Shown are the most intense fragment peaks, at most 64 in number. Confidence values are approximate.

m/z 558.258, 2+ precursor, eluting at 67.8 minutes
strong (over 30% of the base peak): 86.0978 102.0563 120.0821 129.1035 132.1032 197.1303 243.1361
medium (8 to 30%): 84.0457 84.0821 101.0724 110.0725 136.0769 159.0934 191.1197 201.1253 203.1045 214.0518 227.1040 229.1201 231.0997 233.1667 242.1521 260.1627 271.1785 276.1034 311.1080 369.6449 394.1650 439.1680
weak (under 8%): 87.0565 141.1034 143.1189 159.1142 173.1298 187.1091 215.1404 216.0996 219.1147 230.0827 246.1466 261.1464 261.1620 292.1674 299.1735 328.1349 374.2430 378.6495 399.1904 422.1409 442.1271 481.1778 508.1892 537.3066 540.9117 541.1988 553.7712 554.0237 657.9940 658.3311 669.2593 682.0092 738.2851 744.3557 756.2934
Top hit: TEYM[Oxidation]QSVEL (firm)
Modified residues: oxidation on M4 | Elemental formula: C47H74N10O19S | Theoretical neutral mass: 1114.4852 Da | Explained intensity: 47% | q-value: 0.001 | Source protein: Kinesin heavy chain isoform 5A (KIF5A, Q12840) | Neutral mass: 1114.501 Da
Fragment annotation: immonium E-18 at 84.0457, immonium L/I at 86.0978, immonium Q at 101.0724, immonium E at 102.0563, y1 at 132.1032, immonium Y at 136.0769, a2 at 203.1045, b2 at 231.0997, y2-18 at 243.1361, y2 at 261.1464, b3 at 394.1650, int. YM[Oxidation]Q at 439.1680, b4 at 541.1988, b5 at 669.2593, b6-18 at 738.2851, b6 at 756.2934

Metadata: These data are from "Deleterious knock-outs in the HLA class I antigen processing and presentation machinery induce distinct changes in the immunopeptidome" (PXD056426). Source organism: Homo sapiens. HLA-I complexes immunoprecipitated with cross-linked W6/32 antibody from 10^8 cells, C18 desalting, iRT spike-in; Easy-nLC 1200 with 450 mm C18 column, 120 min gradient, Q Exactive HF-X, DDA Top20 and DIA. These peptides were analyzed without prior protease digestion. Fragmentation technique: HCD.